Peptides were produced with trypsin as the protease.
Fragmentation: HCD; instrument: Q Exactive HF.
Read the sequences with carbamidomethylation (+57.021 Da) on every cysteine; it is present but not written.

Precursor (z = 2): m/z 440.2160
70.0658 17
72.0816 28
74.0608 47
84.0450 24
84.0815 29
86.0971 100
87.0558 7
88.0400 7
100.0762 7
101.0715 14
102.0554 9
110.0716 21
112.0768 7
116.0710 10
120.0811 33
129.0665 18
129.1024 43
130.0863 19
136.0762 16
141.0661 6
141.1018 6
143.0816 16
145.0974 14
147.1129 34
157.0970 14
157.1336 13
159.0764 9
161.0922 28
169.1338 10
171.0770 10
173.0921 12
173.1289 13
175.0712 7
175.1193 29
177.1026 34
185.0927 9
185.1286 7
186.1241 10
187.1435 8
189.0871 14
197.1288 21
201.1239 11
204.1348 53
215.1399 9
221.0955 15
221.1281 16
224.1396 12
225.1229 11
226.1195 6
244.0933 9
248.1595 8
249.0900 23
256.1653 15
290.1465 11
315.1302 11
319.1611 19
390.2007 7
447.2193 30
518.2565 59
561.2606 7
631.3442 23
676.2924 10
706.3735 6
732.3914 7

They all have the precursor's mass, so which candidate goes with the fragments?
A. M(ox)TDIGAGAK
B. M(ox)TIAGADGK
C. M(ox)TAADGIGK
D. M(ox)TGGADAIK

Best fit: B
Matched fragment ions of the b and y series: 4 for A, 11 for B, 6 for C and 4 for D.

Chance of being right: 99%
Explained peaks: 86.0971 -> immonium L/I; 518.2565 -> y6; 204.1348 -> y2; 74.0608 -> immonium T; 129.1024 -> y1-18; 147.1129 -> y1; 447.2193 -> y5; 84.0815 -> immonium K-17; 249.0900 -> b2; 631.3442 -> y7; 130.0863 -> y1-17; 319.1611 -> y3; 221.0955 -> a2; 315.1302 -> internal-AGAD; 186.1241 -> y2-18; 676.2924 -> b7; 185.0927 -> b2-64; 244.0933 -> internal-GAD; 88.0400 -> immonium D; 390.2007 -> y4; 561.2606 -> b6; 732.3914 -> y8